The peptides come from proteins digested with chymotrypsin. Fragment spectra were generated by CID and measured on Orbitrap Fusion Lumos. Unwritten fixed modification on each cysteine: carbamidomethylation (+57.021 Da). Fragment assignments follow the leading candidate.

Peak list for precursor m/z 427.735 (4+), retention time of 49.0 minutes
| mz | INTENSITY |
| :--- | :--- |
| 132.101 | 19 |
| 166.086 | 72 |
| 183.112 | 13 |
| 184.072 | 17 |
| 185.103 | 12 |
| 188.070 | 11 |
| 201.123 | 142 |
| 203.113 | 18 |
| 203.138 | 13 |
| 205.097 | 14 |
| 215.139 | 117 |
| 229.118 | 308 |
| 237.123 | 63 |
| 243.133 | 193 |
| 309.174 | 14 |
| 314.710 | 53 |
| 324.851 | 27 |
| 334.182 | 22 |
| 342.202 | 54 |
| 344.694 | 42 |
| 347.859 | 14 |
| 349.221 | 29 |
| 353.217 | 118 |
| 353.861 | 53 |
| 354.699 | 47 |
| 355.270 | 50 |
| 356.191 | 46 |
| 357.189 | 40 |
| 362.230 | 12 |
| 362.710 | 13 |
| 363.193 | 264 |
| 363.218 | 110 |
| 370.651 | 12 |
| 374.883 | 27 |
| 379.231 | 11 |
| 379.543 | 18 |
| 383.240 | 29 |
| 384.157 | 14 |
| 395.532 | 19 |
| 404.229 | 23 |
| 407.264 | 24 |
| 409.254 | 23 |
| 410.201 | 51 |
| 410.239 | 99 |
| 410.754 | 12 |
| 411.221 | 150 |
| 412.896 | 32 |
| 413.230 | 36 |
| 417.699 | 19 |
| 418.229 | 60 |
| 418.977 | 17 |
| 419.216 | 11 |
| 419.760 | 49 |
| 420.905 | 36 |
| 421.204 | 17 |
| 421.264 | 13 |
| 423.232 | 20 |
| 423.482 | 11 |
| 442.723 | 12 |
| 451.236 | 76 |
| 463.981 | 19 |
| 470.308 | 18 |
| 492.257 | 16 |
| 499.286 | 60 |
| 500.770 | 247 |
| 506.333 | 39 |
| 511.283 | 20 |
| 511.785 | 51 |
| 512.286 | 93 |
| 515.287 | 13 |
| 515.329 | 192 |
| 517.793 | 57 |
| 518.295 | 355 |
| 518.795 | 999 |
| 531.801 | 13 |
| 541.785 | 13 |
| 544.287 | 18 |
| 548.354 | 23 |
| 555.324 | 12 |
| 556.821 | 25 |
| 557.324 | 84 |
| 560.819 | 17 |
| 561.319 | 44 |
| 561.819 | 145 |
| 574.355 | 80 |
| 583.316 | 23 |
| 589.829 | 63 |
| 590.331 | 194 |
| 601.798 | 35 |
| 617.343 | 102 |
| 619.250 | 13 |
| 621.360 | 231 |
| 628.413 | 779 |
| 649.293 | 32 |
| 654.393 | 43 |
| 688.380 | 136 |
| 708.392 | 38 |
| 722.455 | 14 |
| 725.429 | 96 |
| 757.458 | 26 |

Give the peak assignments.
166.086 (y1+), 407.264 (y3+), 506.333 (y4+), 621.360 (y5+), 708.392 (y6+), 354.699 (y6++), 404.229 (y7++), 517.793 (y9++), 451.236 (b7++), 500.770 (b8++), 334.182 (b8+++), 544.287 (b9++), 363.193 (b9+++), 601.798 (b10++), 442.723 (b7-NH3++), 492.257 (b8-NH3++), 423.232 (precursor-H2O++++), 423.482 (precursor-NH3++++)

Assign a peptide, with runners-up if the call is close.
RQKNM[Oxidation]LNVSDVKLF
Confidence in the match: 99%

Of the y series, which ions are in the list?
y1, y3, y4, y5, y6, y7 and y9.

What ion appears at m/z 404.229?
Ion: y7++. m/z: 404.229. Corresponds to the last 7 residues (VSDVKLF), charge 2+.